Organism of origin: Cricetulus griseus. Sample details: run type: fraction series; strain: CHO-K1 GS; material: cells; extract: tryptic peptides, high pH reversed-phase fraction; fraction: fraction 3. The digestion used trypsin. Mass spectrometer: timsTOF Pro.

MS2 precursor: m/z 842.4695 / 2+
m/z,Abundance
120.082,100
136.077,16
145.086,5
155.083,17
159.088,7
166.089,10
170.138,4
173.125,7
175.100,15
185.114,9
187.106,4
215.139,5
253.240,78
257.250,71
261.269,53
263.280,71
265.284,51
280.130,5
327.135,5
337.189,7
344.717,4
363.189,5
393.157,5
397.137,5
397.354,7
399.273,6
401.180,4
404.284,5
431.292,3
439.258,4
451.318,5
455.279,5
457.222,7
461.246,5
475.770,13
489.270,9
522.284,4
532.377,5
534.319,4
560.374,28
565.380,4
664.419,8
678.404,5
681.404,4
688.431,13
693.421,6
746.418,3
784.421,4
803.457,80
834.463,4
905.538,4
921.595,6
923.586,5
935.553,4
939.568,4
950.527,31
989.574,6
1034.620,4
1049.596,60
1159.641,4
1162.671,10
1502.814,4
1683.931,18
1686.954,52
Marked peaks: {"y1": 166.089, "y2": 280.130, "b1": 404.284, "b3": 560.374, "b4": 688.431, "b5": 803.457, "b6": 950.527, "b7": 1049.596, "b8": 1162.671, "a3": 532.377, "precursor": 1683.931, "F immonium": 120.082}
Potential peptides: {"(tmtpro)-VGVQDFVLLENF": "almost certain"}
Elemental formula: C73[13C]7H123N15[15N]2O22; Theoretical neutral mass: 1682.9204 Da; Error: +2.4 ppm; Share of listed intensity explained: 36%; Bonds covered: 9 of 11; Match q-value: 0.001; Measured neutral mass: 1682.924 Da; Cleavage: one end was not made by the enzyme